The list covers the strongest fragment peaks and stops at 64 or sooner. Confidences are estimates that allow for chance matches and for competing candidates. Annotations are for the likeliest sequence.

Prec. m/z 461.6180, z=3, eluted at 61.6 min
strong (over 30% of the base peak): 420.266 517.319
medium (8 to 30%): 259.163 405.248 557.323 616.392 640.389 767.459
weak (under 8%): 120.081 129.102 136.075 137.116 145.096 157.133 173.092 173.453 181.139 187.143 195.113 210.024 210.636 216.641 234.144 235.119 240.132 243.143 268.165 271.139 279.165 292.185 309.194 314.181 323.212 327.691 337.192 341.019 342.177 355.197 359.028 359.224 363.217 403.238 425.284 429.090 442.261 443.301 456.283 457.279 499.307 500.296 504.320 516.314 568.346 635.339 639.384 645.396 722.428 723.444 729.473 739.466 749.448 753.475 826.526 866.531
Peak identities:
181.139 → y1 +R(+6)
323.212 → y3 +AA
420.266 → y4 +P
210.636 → y4²⁺
517.319 → y5 +P
259.163 → y5²⁺
616.392 → y6 +V
729.473 → y7 +L
826.526 → y8 +P
363.217 → b3 +K(+4)ET
557.323 → b5 +PP
279.165 → b5²⁺
327.691 → b6²⁺ +P
767.459 → b7 +L
866.531 → b8 +V
403.238 → y4-NH3
500.296 → y5-NH3
405.248 → y8-NH3²⁺
442.261 → b4-H2O
749.448 → b7-H2O
739.466 → a7
195.113 → int(PP)
240.132 → int(PAA)
504.320 → int(PPPLV)
Candidate sequences:
1. K(+4)ETPPPLVPPAAR(+6), 99%
Matched intensity: 66%
Bond coverage: 8 of 12
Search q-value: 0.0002
Protein: Methylosome protein WDR77 (WDR77, Q9BQA1)
Location: 3-15
Taxon: Homo sapiens
Residues the ladder does not order: K1-T3

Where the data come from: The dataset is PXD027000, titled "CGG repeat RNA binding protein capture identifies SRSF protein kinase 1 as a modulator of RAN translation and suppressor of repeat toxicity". The sample under study is from Homo sapiens. Protease used: trypsin. The measurements used Orbitrap Fusion as the mass spectrometer and HCD for fragmentation.